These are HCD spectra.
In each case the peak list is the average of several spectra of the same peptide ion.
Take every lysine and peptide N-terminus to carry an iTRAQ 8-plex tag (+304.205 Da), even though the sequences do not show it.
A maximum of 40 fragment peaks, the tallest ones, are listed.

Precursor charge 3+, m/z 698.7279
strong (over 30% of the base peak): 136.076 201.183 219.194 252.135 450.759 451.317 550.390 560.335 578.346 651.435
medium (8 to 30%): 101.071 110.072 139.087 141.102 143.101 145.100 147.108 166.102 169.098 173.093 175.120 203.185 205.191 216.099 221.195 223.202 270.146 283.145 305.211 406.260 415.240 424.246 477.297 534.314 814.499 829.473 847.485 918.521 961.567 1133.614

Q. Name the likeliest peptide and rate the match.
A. TATPATASQFYTVK, probability 0.99

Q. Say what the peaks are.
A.
101.071  imm. Q
136.076  imm. Y
141.102  PA-CO internal
145.100  AT-CO internal
169.098  PA internal
173.093  AT internal
216.099  SQ internal
252.135  ATP-H2O internal
270.146  ATP internal
305.211  tag ion
406.260  b(1)
451.317  y(1)
477.297  b(2)
550.390  y(2)
560.335  b(3)-H2O
578.346  b(3)
651.435  y(3)
814.499  y(4)
829.473  b(6)-H2O
847.485  b(6)
918.521  b(7)
961.567  y(5)
1133.614  b(9)

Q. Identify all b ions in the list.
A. b1, b2, b3, b6, b7 and b9.

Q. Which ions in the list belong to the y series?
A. y1, y2, y3, y4 and y5.